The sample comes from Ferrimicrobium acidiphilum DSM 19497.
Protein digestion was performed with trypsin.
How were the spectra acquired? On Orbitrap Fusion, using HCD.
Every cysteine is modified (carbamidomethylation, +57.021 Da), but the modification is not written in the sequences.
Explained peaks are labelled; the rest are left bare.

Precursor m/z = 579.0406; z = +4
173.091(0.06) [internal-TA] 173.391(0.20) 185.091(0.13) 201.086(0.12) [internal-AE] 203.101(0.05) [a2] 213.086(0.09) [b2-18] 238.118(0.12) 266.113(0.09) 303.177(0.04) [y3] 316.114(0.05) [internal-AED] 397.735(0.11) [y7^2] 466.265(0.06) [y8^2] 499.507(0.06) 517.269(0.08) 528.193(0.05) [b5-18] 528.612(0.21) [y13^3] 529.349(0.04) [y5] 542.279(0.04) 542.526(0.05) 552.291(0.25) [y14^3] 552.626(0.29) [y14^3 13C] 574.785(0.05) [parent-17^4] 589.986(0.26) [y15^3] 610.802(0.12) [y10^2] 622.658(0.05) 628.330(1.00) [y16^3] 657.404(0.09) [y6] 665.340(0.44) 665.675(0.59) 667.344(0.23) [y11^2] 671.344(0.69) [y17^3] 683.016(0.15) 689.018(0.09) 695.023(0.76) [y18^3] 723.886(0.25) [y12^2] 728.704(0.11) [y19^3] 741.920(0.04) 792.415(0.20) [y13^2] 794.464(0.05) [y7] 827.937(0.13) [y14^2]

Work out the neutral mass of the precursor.
Neutral mass: 2312.133 Da; formula: (m/z − 1.00728) × 4.

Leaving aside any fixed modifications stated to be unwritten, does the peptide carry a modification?
Modifications to report: none.

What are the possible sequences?
ETAEDIAHLLCEHHQLIGAR
Confidence: 99%

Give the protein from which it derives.
Ornithine carbamoyltransferase (argF, A0A0D8FQV4), residues 156 to 175.